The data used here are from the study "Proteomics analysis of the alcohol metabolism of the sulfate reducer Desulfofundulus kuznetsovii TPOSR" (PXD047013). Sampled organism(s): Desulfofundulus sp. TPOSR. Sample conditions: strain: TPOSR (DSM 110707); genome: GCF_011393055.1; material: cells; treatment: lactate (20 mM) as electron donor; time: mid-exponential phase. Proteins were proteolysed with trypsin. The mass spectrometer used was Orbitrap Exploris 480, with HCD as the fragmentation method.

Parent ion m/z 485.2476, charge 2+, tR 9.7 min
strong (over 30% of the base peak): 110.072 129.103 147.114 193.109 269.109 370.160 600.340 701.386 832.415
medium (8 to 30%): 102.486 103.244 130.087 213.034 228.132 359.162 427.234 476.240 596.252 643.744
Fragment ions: y1 at 147.114, y5 at 600.340, y6 at 701.386, y7 at 832.415, b2 at 269.109, b3 at 370.160, b5 at 596.252, y1-H2O at 129.103, y1-NH3 at 130.087, precursor-H2O++ at 476.240, Imm-H at 110.072
Ranked matches: {"HMTPEQVK": "99%"}
PTMs: none | Elemental formula: C41H68N12O13S | Theoretical neutral mass: 968.4750 Da | Error: +5.9 ppm | Intensity explained: 76% | Observed mass: 968.481 Da | Order not shown by the fragments: P4-E5, Q6-V7